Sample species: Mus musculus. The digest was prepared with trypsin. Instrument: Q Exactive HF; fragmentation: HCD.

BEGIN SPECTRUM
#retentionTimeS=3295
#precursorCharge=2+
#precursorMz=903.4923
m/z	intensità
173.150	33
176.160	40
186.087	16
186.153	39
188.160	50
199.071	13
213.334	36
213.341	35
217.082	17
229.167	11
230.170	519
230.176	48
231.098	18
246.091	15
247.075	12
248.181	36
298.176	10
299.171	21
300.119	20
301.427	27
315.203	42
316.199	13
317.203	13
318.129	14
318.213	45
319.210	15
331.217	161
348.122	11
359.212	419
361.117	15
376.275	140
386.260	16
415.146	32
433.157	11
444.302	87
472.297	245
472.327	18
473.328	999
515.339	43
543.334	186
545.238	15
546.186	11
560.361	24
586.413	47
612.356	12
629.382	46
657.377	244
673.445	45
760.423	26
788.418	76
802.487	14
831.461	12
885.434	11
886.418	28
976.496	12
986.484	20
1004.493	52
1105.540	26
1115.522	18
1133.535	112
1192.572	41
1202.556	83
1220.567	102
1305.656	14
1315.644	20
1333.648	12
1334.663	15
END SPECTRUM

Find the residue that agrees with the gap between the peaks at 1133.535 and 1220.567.
They sit 87.032 apart, and that matches serine (S) (residue mass 87.032).

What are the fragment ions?
376.28 [y1 +K(+229.16)]; 473.33 [y2 +P]; 586.41 [y3 +I]; 673.45 [y4 +S]; 802.49 [y5 +E]; 359.21 [b1 +(+229.16)-E]; 472.30 [b2 +L]; 543.33 [b3 +A]; 657.38 [b4 +N]; 788.42 [b5 +M]; 1004.49 [b7 +DT]; 1133.54 [b8 +E]; 1220.57 [b9 +S]; 1333.65 [b10 +I]; 885.43 [b6-18]; 886.42 [b6-17]; 986.48 [b7-18]; 1115.52 [b8-18]; 1202.56 [b9-18]; 1315.64 [b10-18]; 331.22 [a1]; 444.30 [a2]; 515.34 [a3]; 629.38 [a4]; 760.42 [a5]; 976.50 [a7]; 1105.54 [a8]; 1192.57 [a9]; 1305.66 [a10]; 186.09 [int. AN]; 199.07 [int. DT-18]; 217.08 [int. DT]; 231.10 [int. TE]; 246.09 [int. NM]; 247.08 [int. MD]; 298.18 [int. SIP]; 299.17 [int. LAN]; 300.12 [int. TES-18]; 318.13 [int. TES]; 348.12 [int. MDT]; 361.12 [int. NMD]; 433.16 [int. DTES]; 230.17 [whole tag]; 1334.66 [b10 isotope]

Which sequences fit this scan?
(+229.16)-ELANMDTESIPK(+229.16)
Probability: 99%
Alternatives: none found

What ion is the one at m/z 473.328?
mz=473.328; ion=y2; description=the last 2 residues (PK), charge 1+

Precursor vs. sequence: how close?
The error is +3.0 ppm, given a calculated m/z of 903.4896.